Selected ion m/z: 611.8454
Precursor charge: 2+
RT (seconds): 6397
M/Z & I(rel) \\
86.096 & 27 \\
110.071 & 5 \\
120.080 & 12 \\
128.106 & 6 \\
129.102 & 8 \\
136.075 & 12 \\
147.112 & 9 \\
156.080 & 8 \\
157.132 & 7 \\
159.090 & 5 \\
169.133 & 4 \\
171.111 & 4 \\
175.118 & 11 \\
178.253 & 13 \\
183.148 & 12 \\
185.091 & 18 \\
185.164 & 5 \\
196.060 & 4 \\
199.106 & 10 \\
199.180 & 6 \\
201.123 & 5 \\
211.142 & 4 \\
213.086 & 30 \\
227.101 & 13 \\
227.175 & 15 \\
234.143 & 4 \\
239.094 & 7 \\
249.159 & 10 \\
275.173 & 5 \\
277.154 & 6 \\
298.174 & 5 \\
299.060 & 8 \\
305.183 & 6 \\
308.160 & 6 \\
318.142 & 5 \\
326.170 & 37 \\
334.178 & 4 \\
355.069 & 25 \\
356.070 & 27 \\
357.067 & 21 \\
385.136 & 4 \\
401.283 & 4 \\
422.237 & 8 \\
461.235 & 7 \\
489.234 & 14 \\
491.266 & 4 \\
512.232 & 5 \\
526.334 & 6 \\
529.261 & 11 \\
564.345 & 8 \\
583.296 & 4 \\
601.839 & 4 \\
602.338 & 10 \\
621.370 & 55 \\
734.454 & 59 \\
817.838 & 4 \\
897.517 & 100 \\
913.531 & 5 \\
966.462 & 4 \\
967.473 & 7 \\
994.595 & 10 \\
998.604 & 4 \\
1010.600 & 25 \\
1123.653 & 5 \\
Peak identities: 175.12 y1 +R; 401.28 y3 +LL; 564.35 y4 +Y; 621.37 y5 +G; 734.45 y6 +L; 897.52 y7 +Y; 1010.60 y8 +I; 213.09 b2 +DP; 326.17 b3 +I; 489.23 b4 +Y; 308.16 b3-H2O; 185.09 a2; 298.17 a3; 461.24 a4; 171.11 internal-LG; 183.15 internal-PI-CO; 199.18 internal-LL-CO; 211.14 internal-PI; 227.18 internal-LL; 249.16 internal-IY-CO; 277.15 internal-IY; 334.18 internal-YLG; 86.10 immonium L/I; 136.08 immonium Y
First choice: DPIYLGYLLR (confident, 99%)
Mods: none
Theoretical neutral mass: 1221.6758 Da
Mass error: +0.4 ppm
Intensity explained: 60%
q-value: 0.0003
Neutral mass: 1221.676 Da
Order not fixed by the main ion series: D1-P2

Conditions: Protein digestion was performed with trypsin. Fragment ions were generated by HCD.